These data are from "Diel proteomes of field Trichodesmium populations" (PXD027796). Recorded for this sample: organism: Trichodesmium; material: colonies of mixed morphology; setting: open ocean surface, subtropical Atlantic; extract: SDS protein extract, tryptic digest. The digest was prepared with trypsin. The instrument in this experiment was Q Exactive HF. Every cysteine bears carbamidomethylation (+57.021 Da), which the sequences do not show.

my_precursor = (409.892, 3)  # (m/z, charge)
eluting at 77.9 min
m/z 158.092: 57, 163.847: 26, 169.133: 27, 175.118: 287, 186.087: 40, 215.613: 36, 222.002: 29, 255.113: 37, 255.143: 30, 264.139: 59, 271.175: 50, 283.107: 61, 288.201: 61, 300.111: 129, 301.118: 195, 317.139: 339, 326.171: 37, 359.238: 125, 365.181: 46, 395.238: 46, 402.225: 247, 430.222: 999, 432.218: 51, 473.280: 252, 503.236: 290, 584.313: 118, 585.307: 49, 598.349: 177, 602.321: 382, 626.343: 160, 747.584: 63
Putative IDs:
- CRIPVENAIR - 70%
- CRIPVENALR - 30%
Precursor neutral mass: 1226.654 Da
Annotation (best match): 158.092 is y1-NH3, 175.118 is y1, 186.087 is int(NA), 215.613 is b3^2, 264.139 is b4^2, 271.175 is y2-NH3, 288.201 is y2, 300.111 is b2-NH3, 317.139 is b2, 326.171 is int(PVE), 359.238 is y3, 402.225 is a3, 430.222 is b3, 473.280 is y4, 584.313 is y5-H2O, 598.349 is a5, 602.321 is y5, 626.343 is b5